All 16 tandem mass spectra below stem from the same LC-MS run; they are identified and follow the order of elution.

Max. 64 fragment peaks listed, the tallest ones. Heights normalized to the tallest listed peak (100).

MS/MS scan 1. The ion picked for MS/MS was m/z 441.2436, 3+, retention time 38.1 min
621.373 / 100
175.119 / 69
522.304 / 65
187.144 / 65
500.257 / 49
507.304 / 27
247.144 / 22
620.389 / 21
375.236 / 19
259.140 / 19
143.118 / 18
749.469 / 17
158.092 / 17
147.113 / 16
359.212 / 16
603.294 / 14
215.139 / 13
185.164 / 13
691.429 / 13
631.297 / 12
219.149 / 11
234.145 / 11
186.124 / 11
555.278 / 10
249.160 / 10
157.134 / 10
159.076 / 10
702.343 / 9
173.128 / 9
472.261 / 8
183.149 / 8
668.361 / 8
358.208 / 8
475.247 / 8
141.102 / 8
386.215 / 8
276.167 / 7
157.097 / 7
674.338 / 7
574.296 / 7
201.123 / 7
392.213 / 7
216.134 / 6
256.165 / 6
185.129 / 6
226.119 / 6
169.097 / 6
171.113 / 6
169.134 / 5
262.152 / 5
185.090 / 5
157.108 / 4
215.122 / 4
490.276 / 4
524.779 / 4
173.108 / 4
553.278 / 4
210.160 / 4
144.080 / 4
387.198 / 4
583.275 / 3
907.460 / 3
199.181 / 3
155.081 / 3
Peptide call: RAASNMALGKFR (firm, 99%)
Calculated mass: 1320.7085 Da
Explained intensity: 28%
Measured neutral mass: 1320.709 Da
Residues the ladder does not order: R1-S4, G9-F11
Assignments: 175.119 = y1, 507.304 = y4, 620.389 = y5, 691.429 = y6, 386.215 = b4, 500.257 = b5, 631.297 = b6, 702.343 = b7, 157.108 = y1-18, 158.092 = y1-17, 490.276 = y4-17, 472.261 = a5, 674.338 = a7

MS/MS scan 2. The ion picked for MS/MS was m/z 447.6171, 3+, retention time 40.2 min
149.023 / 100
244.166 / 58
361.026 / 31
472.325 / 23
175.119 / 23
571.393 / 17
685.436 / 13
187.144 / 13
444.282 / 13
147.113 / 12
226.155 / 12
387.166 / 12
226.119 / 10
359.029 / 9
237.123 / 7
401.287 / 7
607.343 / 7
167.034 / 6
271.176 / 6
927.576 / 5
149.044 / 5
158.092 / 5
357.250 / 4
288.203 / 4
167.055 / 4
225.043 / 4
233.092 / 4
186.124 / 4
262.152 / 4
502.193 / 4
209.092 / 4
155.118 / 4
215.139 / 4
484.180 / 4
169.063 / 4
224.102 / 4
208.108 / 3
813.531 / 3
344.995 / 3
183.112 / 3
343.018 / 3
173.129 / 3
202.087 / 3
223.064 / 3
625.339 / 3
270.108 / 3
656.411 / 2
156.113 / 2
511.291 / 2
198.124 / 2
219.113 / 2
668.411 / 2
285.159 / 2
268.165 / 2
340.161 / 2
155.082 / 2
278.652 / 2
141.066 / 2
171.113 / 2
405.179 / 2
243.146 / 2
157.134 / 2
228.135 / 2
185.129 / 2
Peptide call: KATINKNVAILR (firm, 99%)
Calculated mass: 1339.8300 Da
Explained intensity: 23%
Taxon: Equus caballus
Measured neutral mass: 1339.829 Da
Residues the ladder does not order: K1-I4
Assignments: 175.119 = y1, 288.203 = y2, 401.287 = y3, 472.325 = y4, 571.393 = y5, 685.436 = y6, 813.531 = y7, 927.576 = y8, 656.411 = b6, 158.092 = y1-17, 271.176 = y2-17, 668.411 = y6-17, 183.112 = b2-17, 511.291 = b5-17, 285.159 = NVA internal

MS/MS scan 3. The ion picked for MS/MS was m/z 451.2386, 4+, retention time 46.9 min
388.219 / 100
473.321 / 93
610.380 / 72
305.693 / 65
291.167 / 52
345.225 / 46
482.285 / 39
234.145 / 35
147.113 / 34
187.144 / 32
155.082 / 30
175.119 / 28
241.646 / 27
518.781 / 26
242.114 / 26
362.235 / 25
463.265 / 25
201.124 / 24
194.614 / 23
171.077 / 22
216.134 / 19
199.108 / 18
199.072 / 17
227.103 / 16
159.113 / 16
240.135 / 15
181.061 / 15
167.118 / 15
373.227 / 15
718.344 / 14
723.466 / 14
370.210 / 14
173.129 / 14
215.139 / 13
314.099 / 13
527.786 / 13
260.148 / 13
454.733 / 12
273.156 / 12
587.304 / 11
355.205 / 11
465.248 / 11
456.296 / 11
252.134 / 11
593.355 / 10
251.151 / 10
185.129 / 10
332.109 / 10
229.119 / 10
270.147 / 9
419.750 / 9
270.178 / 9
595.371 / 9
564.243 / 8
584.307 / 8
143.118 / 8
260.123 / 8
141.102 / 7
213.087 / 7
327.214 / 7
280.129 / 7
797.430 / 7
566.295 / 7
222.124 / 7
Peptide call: MKLTEDPEKQTLPGSK (firm, 99%)
Calculated mass: 1800.9292 Da
Explained intensity: 27%
Taxon: Equus caballus
Measured neutral mass: 1800.925 Da
Residues the ladder does not order: M1-L3, T4-D6, P7-L12
Assignments: 147.113 = y1, 234.145 = y2, 291.167 = y3, 388.219 = y4, 194.614 = y4^2, 373.227 = b3, 718.344 = b6, 216.134 = y2-18, 273.156 = y3-18, 370.210 = y4-18, 242.114 = PGS internal, 584.307 = PEKQT internal

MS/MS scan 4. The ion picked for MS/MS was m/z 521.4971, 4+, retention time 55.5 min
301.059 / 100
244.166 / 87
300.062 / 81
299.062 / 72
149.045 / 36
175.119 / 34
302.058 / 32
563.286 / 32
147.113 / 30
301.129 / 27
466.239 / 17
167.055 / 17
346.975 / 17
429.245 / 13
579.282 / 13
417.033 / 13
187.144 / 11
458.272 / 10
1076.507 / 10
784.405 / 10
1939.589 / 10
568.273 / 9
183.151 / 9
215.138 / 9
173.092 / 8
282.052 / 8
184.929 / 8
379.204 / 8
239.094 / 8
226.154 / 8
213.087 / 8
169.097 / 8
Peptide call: YHKQNLFM(ox)GEDQFNAPK (good, 90%)
Calculated mass: 2081.9629 Da
Explained intensity: 26%
Taxon: Equus caballus
Measured neutral mass: 2081.959 Da
Residues the ladder does not order: Y1-H2, K3-L6, M8-G9, E10-F13, N14-A15
Assignments: 147.113 = y1, 244.166 = y2, 429.245 = y4, 301.129 = b2, 784.405 = b6, 466.239 = b7^2, 568.273 = b9^2, 226.154 = y2-18

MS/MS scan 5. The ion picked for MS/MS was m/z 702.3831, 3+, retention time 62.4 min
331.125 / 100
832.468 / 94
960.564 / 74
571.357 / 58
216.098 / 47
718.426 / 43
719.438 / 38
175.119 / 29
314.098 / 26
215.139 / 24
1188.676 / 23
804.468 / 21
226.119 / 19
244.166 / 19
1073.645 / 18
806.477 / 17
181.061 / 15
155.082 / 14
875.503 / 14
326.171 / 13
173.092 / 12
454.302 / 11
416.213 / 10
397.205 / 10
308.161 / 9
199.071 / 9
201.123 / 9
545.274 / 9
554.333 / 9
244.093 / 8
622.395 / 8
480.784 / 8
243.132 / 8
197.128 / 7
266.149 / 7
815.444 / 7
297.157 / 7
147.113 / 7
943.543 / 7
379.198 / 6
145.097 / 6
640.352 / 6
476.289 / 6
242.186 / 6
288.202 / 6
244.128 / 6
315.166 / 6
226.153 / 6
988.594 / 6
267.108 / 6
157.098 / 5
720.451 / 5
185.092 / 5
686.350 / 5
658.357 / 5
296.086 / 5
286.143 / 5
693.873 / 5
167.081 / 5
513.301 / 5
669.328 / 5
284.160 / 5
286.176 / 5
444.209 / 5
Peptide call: ATAAATVASAGPSSRSPPAPLPK (good, 90%)
Calculated mass: 2104.1277 Da
Explained intensity: 17%
Taxon: Equus caballus
Measured neutral mass: 2104.127 Da
Residues the ladder does not order: A1-T2, A5-R15, P18-A19, P20-L21
Assignments: 147.113 = y1, 244.166 = y2, 454.302 = y4, 622.395 = y6, 719.438 = y7, 806.477 = y8, 173.092 = b2, 244.128 = b3, 315.166 = b4, 226.153 = y2-18, 155.082 = b2-18, 226.119 = b3-18, 297.157 = b4-18, 145.097 = a2
Likely also present: SQDIKNFPSVLR (2+), giving 175.119 = y1, 216.098 = b2, 288.202 = y2, 331.125 = b3, 444.209 = b4, 571.357 = y5, 686.350 = b6, 718.426 = y6, 832.468 = y7, 960.564 = y8, 1073.645 = y9, 1188.676 = y10

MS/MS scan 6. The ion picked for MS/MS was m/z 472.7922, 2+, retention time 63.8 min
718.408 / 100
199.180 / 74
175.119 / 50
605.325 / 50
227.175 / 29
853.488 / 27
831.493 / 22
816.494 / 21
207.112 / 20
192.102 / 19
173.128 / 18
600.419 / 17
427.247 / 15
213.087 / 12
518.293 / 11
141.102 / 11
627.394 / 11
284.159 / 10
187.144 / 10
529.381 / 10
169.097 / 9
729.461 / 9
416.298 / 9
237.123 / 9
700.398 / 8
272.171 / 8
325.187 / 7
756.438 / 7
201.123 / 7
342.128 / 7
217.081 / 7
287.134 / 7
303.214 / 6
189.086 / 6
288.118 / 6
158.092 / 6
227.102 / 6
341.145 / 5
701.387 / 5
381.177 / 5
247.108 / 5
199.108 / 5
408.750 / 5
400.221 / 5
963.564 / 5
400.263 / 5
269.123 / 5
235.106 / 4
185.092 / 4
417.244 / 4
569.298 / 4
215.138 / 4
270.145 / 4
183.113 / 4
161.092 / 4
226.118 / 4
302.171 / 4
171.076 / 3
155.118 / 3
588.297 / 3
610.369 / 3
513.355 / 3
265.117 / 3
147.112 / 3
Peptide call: ILLSTLER (firm, 99%)
Calculated mass: 943.5702 Da
Explained intensity: 58%
Taxon: Equus caballus
Measured neutral mass: 943.570 Da
Residues the ladder does not order: L6-E7
Assignments: 175.119 = y1, 417.244 = y3, 518.293 = y4, 605.325 = y5, 718.408 = y6, 831.493 = y7, 227.175 = b2, 158.092 = y1-17, 287.134 = y2-17, 400.221 = y3-17, 588.297 = y5-17, 700.398 = y6-18, 701.387 = y6-17, 199.180 = a2, 161.092 = ST-28 internal, 171.076 = ST-18 internal, 173.128 = LS-28 internal, 183.113 = LS-18 internal, 187.144 = TL-28 internal, 189.086 = ST internal, 201.123 = LS internal, 215.138 = TL internal, 284.159 = LST-18 internal, 302.171 = LST internal
Likely also present: YTVSIPENLKPR (3+), giving 265.117 = b2, 272.171 = y2, 400.263 = y3, 627.394 = y5, 756.438 = y6, 853.488 = y7

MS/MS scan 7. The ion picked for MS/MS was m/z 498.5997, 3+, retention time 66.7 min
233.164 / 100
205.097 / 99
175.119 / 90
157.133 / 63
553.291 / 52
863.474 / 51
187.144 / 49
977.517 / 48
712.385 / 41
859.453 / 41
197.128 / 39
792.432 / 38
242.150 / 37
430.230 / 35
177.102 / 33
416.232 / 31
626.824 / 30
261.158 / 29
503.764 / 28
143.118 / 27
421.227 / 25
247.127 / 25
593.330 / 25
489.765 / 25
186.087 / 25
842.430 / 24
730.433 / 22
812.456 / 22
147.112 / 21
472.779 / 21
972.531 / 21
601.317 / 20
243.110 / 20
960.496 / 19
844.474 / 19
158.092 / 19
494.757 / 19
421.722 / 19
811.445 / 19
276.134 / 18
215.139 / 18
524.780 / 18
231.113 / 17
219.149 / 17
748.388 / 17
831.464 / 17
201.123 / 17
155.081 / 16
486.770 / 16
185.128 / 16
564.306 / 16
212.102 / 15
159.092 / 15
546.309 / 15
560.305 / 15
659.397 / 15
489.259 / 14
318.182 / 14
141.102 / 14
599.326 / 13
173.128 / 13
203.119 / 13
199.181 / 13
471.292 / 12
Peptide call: GALFGANANRKFLD (firm, 99%)
Calculated mass: 1492.7787 Da
Explained intensity: 19%
Taxon: Equus caballus
Measured neutral mass: 1492.777 Da
Residues the ladder does not order: G1-L3, N9-F12, L13-D14
Assignments: 247.127 = y2, 792.432 = y6, 863.474 = y7, 977.517 = y8, 489.259 = y8^2, 524.780 = y9^2, 553.291 = y10^2, 626.824 = y11^2, 242.150 = b3, 960.496 = y8-17

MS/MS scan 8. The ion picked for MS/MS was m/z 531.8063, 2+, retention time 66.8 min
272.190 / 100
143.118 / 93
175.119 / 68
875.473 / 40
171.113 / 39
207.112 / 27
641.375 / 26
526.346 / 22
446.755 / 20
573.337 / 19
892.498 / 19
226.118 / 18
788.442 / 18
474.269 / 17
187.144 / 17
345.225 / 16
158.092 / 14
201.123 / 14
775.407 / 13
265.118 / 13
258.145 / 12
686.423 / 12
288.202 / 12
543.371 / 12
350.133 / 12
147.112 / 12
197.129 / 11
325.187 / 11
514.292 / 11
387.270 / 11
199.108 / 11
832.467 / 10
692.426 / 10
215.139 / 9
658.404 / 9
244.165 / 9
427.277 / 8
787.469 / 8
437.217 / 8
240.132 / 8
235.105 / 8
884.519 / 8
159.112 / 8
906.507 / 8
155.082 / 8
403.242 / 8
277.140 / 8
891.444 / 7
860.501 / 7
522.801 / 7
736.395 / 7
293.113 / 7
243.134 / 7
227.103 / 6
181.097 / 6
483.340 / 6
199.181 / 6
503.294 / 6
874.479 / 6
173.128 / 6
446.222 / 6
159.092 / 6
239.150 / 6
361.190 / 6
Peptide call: GLSFDVRLR (firm, 99%)
Calculated mass: 1061.5982 Da
Explained intensity: 59%
Taxon: Equus caballus
Measured neutral mass: 1061.598 Da
Residues the ladder does not order: V6-R7
Assignments: 175.119 = y1, 288.202 = y2, 543.371 = y4, 272.190 = y4^2, 658.404 = y5, 892.498 = y7, 446.755 = y7^2, 503.294 = y8^2, 171.113 = b2, 258.145 = b3, 775.407 = b7, 158.092 = y1-17, 427.277 = y3-17, 526.346 = y4-17, 641.375 = y5-17, 788.442 = y6-17, 875.473 = y7-17, 240.132 = b3-18, 143.118 = a2, 522.801 = parent-18^2, 173.128 = LS-28 internal, 201.123 = LS internal, 350.133 = SFD internal
Likely also present: KAPQVSTPTLVEIGR (3+), giving 345.225 = y3, 474.269 = y4, 573.337 = y5, 686.423 = y6, 787.469 = y7, 884.519 = y8

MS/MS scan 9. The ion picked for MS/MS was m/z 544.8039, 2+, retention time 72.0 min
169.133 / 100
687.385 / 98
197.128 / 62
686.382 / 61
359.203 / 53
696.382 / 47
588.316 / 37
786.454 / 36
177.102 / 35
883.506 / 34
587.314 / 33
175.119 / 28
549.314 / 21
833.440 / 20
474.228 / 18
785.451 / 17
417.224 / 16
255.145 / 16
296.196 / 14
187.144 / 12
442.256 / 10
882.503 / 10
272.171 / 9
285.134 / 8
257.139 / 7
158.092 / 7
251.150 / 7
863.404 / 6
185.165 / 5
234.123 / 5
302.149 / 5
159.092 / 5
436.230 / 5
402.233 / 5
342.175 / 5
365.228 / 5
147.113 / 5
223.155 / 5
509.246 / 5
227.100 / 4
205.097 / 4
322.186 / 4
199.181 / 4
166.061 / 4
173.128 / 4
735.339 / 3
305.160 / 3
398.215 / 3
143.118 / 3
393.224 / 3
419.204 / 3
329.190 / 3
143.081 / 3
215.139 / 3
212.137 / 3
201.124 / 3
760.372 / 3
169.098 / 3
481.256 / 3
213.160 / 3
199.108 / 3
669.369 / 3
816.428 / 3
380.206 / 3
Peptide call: AALHFLNFR (firm, 99%)
Calculated mass: 1087.5927 Da
Explained intensity: 17%
Taxon: Equus caballus
Measured neutral mass: 1087.593 Da
Residues the ladder does not order: none
Assignments: 175.119 = y1, 322.186 = y2, 436.230 = y3, 549.314 = y4, 696.382 = y5, 833.440 = y6, 417.224 = y6^2, 143.081 = b2, 393.224 = b4, 158.092 = y1-17, 305.160 = y2-17, 419.204 = y3-17, 365.228 = a4
Likely also present: GFPVVLDSPR (2+), giving 205.097 = b2, 272.171 = y2, 302.149 = b3, 359.203 = y3, 474.228 = y4, 587.314 = y5, 686.382 = y6, 785.451 = y7, 882.503 = y8

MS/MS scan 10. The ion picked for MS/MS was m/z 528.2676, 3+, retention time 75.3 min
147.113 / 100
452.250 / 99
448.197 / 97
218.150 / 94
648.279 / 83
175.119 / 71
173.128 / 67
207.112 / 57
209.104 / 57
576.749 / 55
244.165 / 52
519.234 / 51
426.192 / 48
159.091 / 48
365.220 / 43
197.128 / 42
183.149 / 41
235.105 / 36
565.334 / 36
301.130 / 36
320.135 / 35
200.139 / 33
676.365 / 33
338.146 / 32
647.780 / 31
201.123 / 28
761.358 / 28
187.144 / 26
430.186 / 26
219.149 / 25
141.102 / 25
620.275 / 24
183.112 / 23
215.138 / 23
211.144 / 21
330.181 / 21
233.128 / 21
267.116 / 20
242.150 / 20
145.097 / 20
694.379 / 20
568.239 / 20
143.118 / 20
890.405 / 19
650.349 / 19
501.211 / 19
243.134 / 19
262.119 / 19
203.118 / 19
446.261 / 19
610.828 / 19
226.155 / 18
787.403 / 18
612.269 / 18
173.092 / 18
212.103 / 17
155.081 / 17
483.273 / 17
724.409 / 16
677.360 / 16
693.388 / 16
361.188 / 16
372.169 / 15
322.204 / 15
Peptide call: FYHAELEQLSFAK (firm, 99%)
Calculated mass: 1581.7827 Da
Explained intensity: 42%
Taxon: Equus caballus
Measured neutral mass: 1581.781 Da
Residues the ladder does not order: F1-H3
Assignments: 147.113 = y1, 218.150 = y2, 365.220 = y3, 183.112 = y3^2, 452.250 = y4, 565.334 = y5, 693.388 = y6, 448.197 = b3, 519.234 = b4, 648.279 = b5, 761.358 = b6, 890.405 = b7, 200.139 = y2-18, 201.123 = y2-17, 676.365 = y6-17, 430.186 = b3-18, 320.135 = HAE-18 internal, 338.146 = HAE internal, 372.169 = YHA internal, 501.211 = YHAE internal

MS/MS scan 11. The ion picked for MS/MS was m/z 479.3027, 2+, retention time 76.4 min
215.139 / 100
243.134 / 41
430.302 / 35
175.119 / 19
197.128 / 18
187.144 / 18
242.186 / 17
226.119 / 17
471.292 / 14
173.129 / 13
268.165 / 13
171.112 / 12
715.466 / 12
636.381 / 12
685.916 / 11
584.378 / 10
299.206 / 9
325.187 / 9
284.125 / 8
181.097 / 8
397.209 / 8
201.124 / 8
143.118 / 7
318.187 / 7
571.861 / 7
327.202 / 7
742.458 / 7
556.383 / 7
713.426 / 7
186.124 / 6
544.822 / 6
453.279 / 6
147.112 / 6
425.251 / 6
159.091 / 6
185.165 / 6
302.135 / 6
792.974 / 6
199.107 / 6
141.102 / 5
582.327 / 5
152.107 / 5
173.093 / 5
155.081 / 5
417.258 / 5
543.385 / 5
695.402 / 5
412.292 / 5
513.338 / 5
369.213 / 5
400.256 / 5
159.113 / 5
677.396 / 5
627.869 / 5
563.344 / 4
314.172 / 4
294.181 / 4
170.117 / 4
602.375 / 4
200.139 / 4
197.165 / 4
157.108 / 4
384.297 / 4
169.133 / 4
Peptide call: LEATIKGLI (firm, 99%)
Calculated mass: 956.5906 Da
Explained intensity: 39%
Taxon: Equus caballus
Measured neutral mass: 956.591 Da
Residues the ladder does not order: L1-E2, K6-G7
Assignments: 430.302 = y4, 543.385 = y5, 715.466 = y7, 243.134 = b2, 314.172 = b3, 713.426 = b7, 412.292 = y4-18, 397.209 = b4-18, 695.402 = b7-18, 215.139 = a2, 284.125 = EAT-18 internal, 299.206 = IKG internal, 302.135 = EAT internal, 400.256 = TIKG internal

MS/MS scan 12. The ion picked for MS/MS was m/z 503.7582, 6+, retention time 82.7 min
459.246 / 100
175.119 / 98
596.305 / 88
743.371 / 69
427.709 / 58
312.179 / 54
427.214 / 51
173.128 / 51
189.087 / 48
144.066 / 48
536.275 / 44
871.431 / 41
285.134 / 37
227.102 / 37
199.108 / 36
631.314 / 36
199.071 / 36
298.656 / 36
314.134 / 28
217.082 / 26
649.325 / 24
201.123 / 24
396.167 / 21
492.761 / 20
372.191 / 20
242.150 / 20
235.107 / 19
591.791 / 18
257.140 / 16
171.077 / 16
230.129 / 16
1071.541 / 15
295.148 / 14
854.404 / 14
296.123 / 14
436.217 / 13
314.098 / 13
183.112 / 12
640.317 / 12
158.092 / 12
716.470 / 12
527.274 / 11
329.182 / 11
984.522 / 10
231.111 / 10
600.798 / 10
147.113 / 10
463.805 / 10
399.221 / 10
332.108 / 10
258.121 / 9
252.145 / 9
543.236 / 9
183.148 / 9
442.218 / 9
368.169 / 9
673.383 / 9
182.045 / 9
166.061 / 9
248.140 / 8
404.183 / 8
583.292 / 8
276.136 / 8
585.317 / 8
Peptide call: DTDM(ox)KFFIHKIQVTPESLQFHFHR (firm, 98%)
Calculated mass: 3016.5018 Da
Explained intensity: 82%
Measured neutral mass: 3016.506 Da
Residues the ladder does not order: D1-T2, M4-K10, I11-T14
Assignments: 175.119 = y1, 312.179 = y2, 459.246 = y3, 230.129 = y3^2, 596.305 = y4, 298.656 = y4^2, 743.371 = y5, 372.191 = y5^2, 871.431 = y6, 436.217 = y6^2, 984.522 = y7, 492.761 = y7^2, 1071.541 = y8, 536.275 = y8^2, 600.798 = y9^2, 649.325 = y10^2, 217.082 = b2, 332.108 = b3, 640.317 = b10^2, 427.214 = b10^3, 158.092 = y1-17, 295.148 = y2-17, 442.218 = y3-17, 854.404 = y6-17, 427.709 = y6-17^2, 527.274 = y8-18^2, 591.791 = y9-18^2, 199.071 = b2-18, 314.098 = b3-18, 543.236 = b5-64, 189.087 = a2, 173.128 = VT-28 internal, 183.112 = VT-18 internal, 199.108 = TP internal, 201.123 = VT internal, 227.102 = PE internal, 242.150 = IQ internal, 257.140 = FH-28 internal, 276.136 = M(ox)K internal, 285.134 = FH internal, 296.123 = PES-18 internal, 314.134 = PES internal, 329.182 = QVT internal

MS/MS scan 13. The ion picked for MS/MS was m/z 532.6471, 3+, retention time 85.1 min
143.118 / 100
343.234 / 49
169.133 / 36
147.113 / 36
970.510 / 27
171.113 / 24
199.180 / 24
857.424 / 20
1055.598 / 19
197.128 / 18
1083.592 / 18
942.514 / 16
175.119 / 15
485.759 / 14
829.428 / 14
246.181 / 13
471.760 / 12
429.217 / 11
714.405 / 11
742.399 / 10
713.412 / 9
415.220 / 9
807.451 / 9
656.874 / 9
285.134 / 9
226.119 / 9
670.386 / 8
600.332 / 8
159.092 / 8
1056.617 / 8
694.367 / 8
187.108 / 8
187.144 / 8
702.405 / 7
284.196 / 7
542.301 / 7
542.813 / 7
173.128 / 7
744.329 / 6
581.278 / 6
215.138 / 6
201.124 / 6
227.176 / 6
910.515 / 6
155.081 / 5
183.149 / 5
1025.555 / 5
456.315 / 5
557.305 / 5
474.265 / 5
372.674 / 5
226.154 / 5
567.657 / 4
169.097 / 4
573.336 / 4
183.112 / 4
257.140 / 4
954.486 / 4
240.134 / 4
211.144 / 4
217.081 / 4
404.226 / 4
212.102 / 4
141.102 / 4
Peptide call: GILIDTARHYLPVK (firm, 99%)
Calculated mass: 1594.9195 Da
Explained intensity: 35%
Taxon: Equus caballus
Measured neutral mass: 1594.919 Da
Residues the ladder does not order: G1-I2, T6-Y10
Assignments: 147.113 = y1, 246.181 = y2, 343.234 = y3, 456.315 = y4, 542.813 = y9^2, 600.332 = y10^2, 656.874 = y11^2, 713.412 = y12^2, 171.113 = b2, 284.196 = b3, 143.118 = a2

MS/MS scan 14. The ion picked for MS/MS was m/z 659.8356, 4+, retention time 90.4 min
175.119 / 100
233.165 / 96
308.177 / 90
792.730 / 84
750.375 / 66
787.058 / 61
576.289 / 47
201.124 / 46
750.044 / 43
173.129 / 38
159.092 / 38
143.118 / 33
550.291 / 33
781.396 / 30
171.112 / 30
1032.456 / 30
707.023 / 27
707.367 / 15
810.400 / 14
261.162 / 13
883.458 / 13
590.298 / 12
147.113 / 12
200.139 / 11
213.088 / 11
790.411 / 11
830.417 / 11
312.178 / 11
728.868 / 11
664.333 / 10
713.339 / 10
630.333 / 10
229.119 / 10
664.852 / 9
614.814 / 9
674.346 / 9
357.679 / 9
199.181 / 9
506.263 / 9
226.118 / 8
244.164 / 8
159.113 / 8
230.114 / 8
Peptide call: FLQETERLYEVEAQVADFRHR (firm, 99%)
Calculated mass: 2635.3143 Da
Explained intensity: 66%
Measured neutral mass: 2635.313 Da
Residues the ladder does not order: T5-E6, R7-L8, E10-V11, A13-D17, F18-R19
Assignments: 175.119 = y1, 312.178 = y2, 308.177 = y4^2, 550.291 = y9^2, 614.814 = y10^2, 728.868 = y12^2, 810.400 = y13^2, 630.333 = y15^3, 707.023 = y17^3, 750.044 = y18^3, 792.730 = y19^3, 830.417 = y20^3, 261.162 = b2, 713.339 = y5-17, 883.458 = y7-17, 506.263 = y8-17^2, 233.165 = a2, 143.118 = VA-28 internal, 171.112 = VA internal, 201.124 = EV-28 internal, 229.119 = EV internal, 750.375 = y18^3 isotope

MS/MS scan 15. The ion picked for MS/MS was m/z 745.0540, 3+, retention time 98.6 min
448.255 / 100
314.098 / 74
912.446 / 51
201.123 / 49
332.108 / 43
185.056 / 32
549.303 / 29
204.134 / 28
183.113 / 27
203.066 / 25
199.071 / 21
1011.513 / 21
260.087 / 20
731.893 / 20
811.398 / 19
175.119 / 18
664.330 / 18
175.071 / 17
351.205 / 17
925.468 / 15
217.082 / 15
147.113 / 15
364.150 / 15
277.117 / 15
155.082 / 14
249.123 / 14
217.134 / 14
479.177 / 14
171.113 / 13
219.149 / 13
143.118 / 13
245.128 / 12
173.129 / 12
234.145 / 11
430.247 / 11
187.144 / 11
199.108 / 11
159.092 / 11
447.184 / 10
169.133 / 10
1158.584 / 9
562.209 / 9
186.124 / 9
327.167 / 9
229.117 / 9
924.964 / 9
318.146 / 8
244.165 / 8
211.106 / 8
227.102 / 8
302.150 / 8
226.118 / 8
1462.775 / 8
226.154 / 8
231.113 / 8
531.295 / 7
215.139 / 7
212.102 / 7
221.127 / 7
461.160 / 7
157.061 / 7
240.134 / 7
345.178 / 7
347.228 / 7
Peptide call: EVSDGIVAPGYEDEALKILSK (good, 90%)
Calculated mass: 2232.1525 Da
Explained intensity: 13%
Measured neutral mass: 2232.140 Da
Residues the ladder does not order: E1-V2, S3-A8, P9-G10, Y11-I18
Assignments: 147.113 = y1, 234.145 = y2, 347.228 = y3, 1462.775 = y13, 731.893 = y13^2, 229.117 = b2, 925.468 = b10, 211.106 = b2-18, 201.123 = a2
Likely also present: DSEFVTFDTPFGK (2+), giving 203.066 = b2, 204.134 = y2, 332.108 = b3, 351.205 = y3, 448.255 = y4, 479.177 = b4, 549.303 = y5, 664.330 = y6, 811.398 = y7, 912.446 = y8, 1011.513 = y9, 1158.584 = y10

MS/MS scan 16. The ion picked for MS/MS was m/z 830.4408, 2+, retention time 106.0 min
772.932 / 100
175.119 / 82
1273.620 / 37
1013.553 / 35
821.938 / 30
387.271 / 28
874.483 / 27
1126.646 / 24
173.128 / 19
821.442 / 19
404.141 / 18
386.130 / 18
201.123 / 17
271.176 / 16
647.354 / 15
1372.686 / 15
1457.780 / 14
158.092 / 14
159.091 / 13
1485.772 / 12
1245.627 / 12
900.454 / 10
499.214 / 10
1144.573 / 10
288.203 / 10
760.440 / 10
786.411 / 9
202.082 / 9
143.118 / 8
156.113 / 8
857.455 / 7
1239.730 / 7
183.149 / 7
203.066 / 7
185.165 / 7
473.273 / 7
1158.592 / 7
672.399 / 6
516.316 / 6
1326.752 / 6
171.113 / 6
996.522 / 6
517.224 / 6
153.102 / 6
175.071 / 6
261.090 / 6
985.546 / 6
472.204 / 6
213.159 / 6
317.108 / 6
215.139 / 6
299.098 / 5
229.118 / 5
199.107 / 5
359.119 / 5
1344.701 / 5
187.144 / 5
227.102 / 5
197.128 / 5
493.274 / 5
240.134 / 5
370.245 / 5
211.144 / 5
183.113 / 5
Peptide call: DSNSLIRNIMEVLR (good, 90%)
Calculated mass: 1658.8774 Da
Explained intensity: 81%
Taxon: Equus caballus
Measured neutral mass: 1658.867 Da
Residues the ladder does not order: I6-R7
Assignments: 175.119 = y1, 288.203 = y2, 387.271 = y3, 516.316 = y4, 647.354 = y5, 760.440 = y6, 874.483 = y7, 672.399 = y11^2, 772.932 = y13^2, 203.066 = b2, 317.108 = b3, 404.141 = b4, 517.224 = b5, 786.411 = b7, 900.454 = b8, 1144.573 = b10, 1273.620 = b11, 1372.686 = b12, 1485.772 = b13, 158.092 = y1-17, 271.176 = y2-17, 370.245 = y3-17, 857.455 = y7-17, 1126.646 = y9-17, 1239.730 = y10-17, 1326.752 = y11-17, 299.098 = b3-18, 386.130 = b4-18, 499.214 = b5-18, 175.071 = a2, 1245.627 = a11, 1344.701 = a12, 1457.780 = a13, 821.442 = parent-18^2, 821.938 = parent-17^2, 173.128 = SL-28 internal, 183.113 = SL-18 internal, 185.165 = VL-28 internal, 201.123 = SL internal, 202.082 = SN internal, 213.159 = VL internal, 229.118 = EV internal, 261.090 = ME internal

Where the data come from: The sample under study is from Equus caballus. Proteins were cut into peptides with trypsin. For these spectra the fragmentation method was HCD.